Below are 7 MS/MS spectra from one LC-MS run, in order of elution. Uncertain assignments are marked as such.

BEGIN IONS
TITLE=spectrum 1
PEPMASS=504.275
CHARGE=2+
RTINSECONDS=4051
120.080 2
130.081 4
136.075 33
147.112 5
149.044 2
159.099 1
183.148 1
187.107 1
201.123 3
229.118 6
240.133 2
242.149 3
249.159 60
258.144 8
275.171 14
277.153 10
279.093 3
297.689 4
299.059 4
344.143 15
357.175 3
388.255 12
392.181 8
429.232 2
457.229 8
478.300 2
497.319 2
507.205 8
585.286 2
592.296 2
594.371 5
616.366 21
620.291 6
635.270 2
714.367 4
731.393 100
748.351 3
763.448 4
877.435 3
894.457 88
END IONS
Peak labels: 136.075 [imm Y]; 147.112 [y1]; 201.123 [int(DI-CO)]; 229.118 [int(DI)]; 242.149 [int(LQ)]; 249.159 [a2]; 258.144 [y2-NH3]; 275.171 [y2]; 277.153 [b2]; 344.143 [int(DID)]; 357.175 [int(DLQ)]; 388.255 [y3]; 392.181 [b3]; 457.229 [int(DIDL)]; 507.205 [int(YDID)]; 592.296 [a5]; 616.366 [y5]; 620.291 [b5]; 714.367 [y6-NH3]; 731.393 [y6]; 877.435 [y7-NH3]; 894.457 [y7]
Match: IYDIDLQK, 99%
Elemental formula: C46H74N10O15 | Cleavages seen: 6 of 7

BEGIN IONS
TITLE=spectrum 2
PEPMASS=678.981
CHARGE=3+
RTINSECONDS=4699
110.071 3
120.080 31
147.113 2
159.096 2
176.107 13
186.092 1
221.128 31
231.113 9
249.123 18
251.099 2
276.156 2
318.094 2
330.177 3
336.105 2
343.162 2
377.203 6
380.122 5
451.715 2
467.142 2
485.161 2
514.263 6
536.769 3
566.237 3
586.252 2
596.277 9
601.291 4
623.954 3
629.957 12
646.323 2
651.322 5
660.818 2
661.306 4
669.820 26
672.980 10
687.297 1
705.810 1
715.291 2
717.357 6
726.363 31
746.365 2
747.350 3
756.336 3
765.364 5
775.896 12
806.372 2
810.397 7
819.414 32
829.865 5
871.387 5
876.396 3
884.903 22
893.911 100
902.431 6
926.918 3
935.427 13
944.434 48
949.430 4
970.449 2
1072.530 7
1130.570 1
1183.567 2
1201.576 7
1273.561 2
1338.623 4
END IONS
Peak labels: 110.071 [imm H]; 120.080 [imm F]; 147.113 [y1]; 221.128 [a2]; 231.113 [b2-H2O]; 249.123 [b2]; 276.156 [y2]; 318.094 [int(C[Methylthio]SV-H2O)]; 336.105 [int(C[Methylthio]SV)]; 377.203 [y3]; 451.715 [y7^2+]; 467.142 [b4-H2O]; 514.263 [y4]; 536.769 [y9^2+]; 596.277 [y15^3+]; 601.291 [y10^2+]; 629.957 [y16^3+]; 651.322 [y5]; 660.818 [y11-H2O^2+]; 661.306 [y11-NH3^2+]; 669.820 [y11^2+]; 672.980 [precursor-H2O^3+]; 717.357 [y12-H2O^2+]; 726.363 [y12^2+]; 747.350 [y6-H2O]; 765.364 [y6]; 775.896 [y13^2+]; 819.414 [y14^2+]; 829.865 [b14^2+]; 871.387 [b15-H2O^2+]; 884.903 [y15-H2O^2+]; 893.911 [y15^2+]; 902.431 [y7]; 935.427 [y16-H2O^2+]; 944.434 [y16^2+]; 1072.530 [y9]; 1183.567 [y10-H2O]; 1201.576 [y10]; 1338.623 [y11]
Match: FTC[Methylthio]SVLHEGLHNHHTEK, 99%
Elemental formula: C87H131N27O26S2 | Cleavages seen: 15 of 16

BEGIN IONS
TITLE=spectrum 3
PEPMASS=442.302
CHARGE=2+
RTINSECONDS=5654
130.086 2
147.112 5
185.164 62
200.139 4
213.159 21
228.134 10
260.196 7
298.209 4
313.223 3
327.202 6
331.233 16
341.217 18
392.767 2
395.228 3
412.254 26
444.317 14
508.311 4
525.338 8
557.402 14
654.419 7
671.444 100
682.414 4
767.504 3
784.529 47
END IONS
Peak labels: 130.086 [y1-NH3]; 147.112 [y1]; 185.164 [a2]; 200.139 [int(LN-CO)]; 213.159 [b2]; 228.134 [int(LN)]; 260.196 [y2]; 298.209 [int(LLA)]; 313.223 [y3-H2O]; 327.202 [b3]; 331.233 [y3]; 341.217 [int(LNL)]; 392.767 [y7^2+]; 412.254 [int(NLLA)]; 444.317 [y4]; 557.402 [y5]; 654.419 [y6-NH3]; 671.444 [y6]; 767.504 [y7-NH3]; 784.529 [y7]
Match: VLNLLAIK, 99%
Elemental formula: C42H78N10O10 | Cleavages seen: 7 of 7

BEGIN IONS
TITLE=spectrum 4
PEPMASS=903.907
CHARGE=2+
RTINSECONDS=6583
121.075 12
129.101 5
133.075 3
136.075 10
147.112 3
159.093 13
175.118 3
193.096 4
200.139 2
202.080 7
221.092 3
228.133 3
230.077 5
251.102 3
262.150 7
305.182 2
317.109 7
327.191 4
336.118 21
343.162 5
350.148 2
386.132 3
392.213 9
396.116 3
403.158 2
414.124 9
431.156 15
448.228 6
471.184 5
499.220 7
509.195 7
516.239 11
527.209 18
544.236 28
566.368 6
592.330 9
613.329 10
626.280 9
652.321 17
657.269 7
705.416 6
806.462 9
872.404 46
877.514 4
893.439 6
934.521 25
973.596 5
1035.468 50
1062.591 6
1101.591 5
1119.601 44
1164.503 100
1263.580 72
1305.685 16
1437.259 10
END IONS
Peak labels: 136.075 [imm Y]; 159.093 [imm W]; 175.118 [y1]; 193.096 [int(YG-CO)]; 200.139 [int(NL-CO)]; 202.080 [b2]; 221.092 [int(YG)]; 228.133 [int(NL)]; 230.077 [int(ND)]; 317.109 [b3]; 343.162 [int(DNL)]; 350.148 [int(FW[Oxidation])]; 403.158 [a4]; 414.124 [b4-NH3]; 431.156 [b4]; 448.228 [y3]; 516.239 [a5]; 527.209 [b5-NH3]; 544.236 [b5]; 626.280 [b6-NH3]; 652.321 [y5]; 872.404 [y7]; 1035.468 [y8]; 1164.503 [y9]; 1263.580 [y10]
Match: SNDNLVEYGYGFW[Oxidation]AR, 50%; alternatively anything else, 50%

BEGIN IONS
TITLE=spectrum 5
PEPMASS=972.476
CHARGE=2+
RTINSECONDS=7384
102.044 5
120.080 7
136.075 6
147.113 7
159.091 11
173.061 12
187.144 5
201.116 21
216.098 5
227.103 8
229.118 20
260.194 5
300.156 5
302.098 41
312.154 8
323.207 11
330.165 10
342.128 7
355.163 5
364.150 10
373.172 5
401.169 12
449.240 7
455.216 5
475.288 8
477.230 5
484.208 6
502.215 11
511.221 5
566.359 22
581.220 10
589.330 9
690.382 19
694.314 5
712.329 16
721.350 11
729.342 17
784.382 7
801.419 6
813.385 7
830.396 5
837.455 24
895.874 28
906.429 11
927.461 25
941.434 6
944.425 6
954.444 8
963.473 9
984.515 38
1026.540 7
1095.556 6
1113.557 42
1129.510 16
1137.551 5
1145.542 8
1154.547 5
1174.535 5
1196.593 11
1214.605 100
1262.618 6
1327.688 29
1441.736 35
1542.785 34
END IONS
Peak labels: 120.080 [imm F]; 147.113 [y1]; 216.098 [int(TN)]; 229.118 [int(EV)]; 260.194 [y2]; 302.098 [b3]; 312.154 [int(EVT-H2O)]; 330.165 [int(EVT)]; 373.172 [a4]; 401.169 [b4]; 475.288 [y4]; 484.208 [b5-H2O]; 502.215 [b5]; 589.330 [y5]; 690.382 [y6]; 729.342 [b7]; 830.396 [b8]; 837.455 [y7]; 984.515 [y8]; 1095.556 [y9-H2O]; 1113.557 [y9]; 1196.593 [y10-H2O]; 1214.605 [y10]; 1327.688 [y11]; 1441.736 [y12]; 1542.785 [y13]
Match: GDEVTNLTEFFTNSQIK at M+1, 99%
Elemental formula: C85H131N21O31 | Cleavages seen: 13 of 16

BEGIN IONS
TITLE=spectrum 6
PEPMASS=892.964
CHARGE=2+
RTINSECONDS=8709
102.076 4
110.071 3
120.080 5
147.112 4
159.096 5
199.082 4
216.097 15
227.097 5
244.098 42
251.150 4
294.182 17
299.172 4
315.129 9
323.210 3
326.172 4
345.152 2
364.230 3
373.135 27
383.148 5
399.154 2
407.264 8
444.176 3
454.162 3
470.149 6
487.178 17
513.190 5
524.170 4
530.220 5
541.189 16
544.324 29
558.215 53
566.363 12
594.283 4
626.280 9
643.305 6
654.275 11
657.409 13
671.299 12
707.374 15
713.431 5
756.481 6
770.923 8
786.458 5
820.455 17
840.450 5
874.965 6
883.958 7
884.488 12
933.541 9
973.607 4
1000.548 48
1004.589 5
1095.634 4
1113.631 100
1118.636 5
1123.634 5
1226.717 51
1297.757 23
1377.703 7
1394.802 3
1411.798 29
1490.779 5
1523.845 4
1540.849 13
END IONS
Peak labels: 110.071 [imm H]; 120.080 [imm F]; 147.112 [y1]; 216.097 [a2]; 251.150 [int(IH)]; 294.182 [y2]; 299.172 [int(NAI)]; 315.129 [int(ENA)]; 373.135 [b3]; 407.264 [y3]; 444.176 [int(EENA)]; 470.149 [b4-NH3]; 487.178 [b4]; 530.220 [a5]; 541.189 [b5-NH3]; 544.324 [y4]; 558.215 [b5]; 643.305 [a6]; 654.275 [b6-NH3]; 657.409 [y5]; 671.299 [b6]; 756.481 [y6]; 770.923 [y13^2+]; 883.958 [precursor-NH3^2+]; 1000.548 [y8]; 1113.631 [y9]; 1226.717 [y10]; 1297.757 [y11]; 1411.798 [y12]; 1540.849 [y13]
Match: NEENAIIDEVIHIFK at M+1, 99%
Elemental formula: C80H126N20O26 | Cleavages seen: 12 of 14

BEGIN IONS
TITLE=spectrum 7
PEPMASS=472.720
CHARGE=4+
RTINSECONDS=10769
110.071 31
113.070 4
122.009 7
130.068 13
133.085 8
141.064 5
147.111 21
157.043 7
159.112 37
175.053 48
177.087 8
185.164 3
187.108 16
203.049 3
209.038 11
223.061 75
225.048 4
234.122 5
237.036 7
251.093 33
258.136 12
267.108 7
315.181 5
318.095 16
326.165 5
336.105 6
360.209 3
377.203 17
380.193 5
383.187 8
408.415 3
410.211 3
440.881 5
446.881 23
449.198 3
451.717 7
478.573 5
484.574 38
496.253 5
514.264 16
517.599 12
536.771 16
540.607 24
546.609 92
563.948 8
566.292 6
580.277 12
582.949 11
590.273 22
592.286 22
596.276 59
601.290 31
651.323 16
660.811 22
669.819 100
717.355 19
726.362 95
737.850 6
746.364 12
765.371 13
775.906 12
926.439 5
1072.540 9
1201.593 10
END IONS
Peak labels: 110.071 [imm H]; 130.068 [y2-NH3^2+]; 147.111 [y1]; 159.112 [int(SV-CO)]; 187.108 [int(SV)]; 223.061 [a2]; 237.036 [int(C[Methylthio]S)]; 267.108 [int(HE)]; 318.095 [int(C[Methylthio]SV-H2O)]; 326.165 [y5^2+]; 336.105 [int(C[Methylthio]SV)]; 377.203 [y3]; 380.193 [int(LHE)]; 383.187 [y6^2+]; 410.211 [y14^4+]; 446.881 [y11^3+]; 451.717 [y7^2+]; 484.574 [y12^3+]; 496.253 [y4-H2O]; 514.264 [y4]; 517.599 [y13^3+]; 536.771 [y9^2+]; 546.609 [y14^3+]; 592.286 [y10-H2O^2+]; 596.276 [y15^3+]; 601.290 [y10^2+]; 651.323 [y5]; 660.811 [y11-H2O^2+]; 669.819 [y11^2+]; 717.355 [y12-H2O^2+]; 726.362 [y12^2+]; 765.371 [y6]; 775.906 [y13^2+]; 1072.540 [y9]; 1201.593 [y10]
Match: TC[Methylthio]SVLHEGLHNHHTEK, 99%
Elemental formula: C78H122N26O25S2 | Cleavages seen: 13 of 15

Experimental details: The enzyme used for digestion was trypsin. Data were collected on LTQ Orbitrap Elite.